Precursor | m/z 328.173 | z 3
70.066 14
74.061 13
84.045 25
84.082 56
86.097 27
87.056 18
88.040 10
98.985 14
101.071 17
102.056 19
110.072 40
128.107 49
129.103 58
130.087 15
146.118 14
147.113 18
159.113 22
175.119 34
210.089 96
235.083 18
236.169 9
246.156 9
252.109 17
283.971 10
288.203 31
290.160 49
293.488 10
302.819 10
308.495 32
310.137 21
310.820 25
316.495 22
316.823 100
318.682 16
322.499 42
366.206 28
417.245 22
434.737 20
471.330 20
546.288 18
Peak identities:
175.119  y1
288.203  y2
417.245  y3
546.288  y4
366.206  y6^2
434.737  y7^2
290.160  y7^3
252.109  b2
235.083  b2-NH3
87.056  a1
322.499  prec-NH3^3
84.045  imm. E-H2O
84.082  imm. K-NH3
86.097  imm. L/I
102.056  imm. E
110.072  imm. H
Candidates:
* NHGKEEIR - 0.99
Chemical formula: C40H67N15O14
Calculated mass: 981.4992 Da
Bonds covered: 6 of 7
From protein: Ribonucleoside-diphosphate reductase large chain 1 (RNR1, P21524)
Organism: Saccharomyces cerevisiae
Precursor neutral mass: 981.497 Da

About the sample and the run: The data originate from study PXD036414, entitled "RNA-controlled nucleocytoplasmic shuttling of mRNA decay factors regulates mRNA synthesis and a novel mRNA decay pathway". The analysed material came from Saccharomyces cerevisiae. Enzyme: trypsin. Peptides were fragmented with HCD and the spectra were recorded on Q Exactive.